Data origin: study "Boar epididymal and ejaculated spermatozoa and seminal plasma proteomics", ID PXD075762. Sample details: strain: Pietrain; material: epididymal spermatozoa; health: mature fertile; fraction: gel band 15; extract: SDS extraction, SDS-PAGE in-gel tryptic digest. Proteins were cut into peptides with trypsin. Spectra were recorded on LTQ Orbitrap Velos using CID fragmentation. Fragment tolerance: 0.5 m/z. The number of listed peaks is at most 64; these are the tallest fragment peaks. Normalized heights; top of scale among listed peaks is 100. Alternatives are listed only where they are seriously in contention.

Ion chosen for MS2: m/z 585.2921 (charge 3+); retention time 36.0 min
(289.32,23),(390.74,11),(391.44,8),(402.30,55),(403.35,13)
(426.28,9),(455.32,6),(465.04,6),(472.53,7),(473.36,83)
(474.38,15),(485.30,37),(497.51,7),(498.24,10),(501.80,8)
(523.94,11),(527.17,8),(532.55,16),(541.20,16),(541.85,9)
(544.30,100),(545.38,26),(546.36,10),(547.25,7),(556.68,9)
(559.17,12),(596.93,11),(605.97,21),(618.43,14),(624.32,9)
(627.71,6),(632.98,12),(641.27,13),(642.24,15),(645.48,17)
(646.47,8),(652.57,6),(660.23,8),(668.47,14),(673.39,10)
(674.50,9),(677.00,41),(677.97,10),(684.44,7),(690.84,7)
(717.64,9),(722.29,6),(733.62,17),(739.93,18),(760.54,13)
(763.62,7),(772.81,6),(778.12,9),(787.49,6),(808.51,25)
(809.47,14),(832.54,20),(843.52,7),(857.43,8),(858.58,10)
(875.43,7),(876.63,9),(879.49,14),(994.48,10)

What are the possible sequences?
VRQNFYADSEAAINR (0.99)

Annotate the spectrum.
y5 = 544.30, y4 = 473.36, y3 = 402.30, b12²⁺ = 677.00, y5+i = 545.38, b6 = 808.51, y2 = 289.32, b10²⁺ = 605.97, b5 = 645.48, b13²⁺ = 733.62, y4+i = 474.38, b7 = 879.49, b6+i = 809.47, y3+i = 403.35, y7 = 760.54, b11²⁺ = 641.27, b10-H2O²⁺ = 596.93, y6 = 673.39, b4 or b8²⁺ = 498.24, b8 = 994.48, b5+i = 646.47, y8 = 875.43, y4-H2O = 455.32

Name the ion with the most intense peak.
Peak at m/z 544.30, assigned y5: the last 5 residues (AAINR), charge 1+.

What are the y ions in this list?
y2, y3, y4, y5, y6, y7 and y8.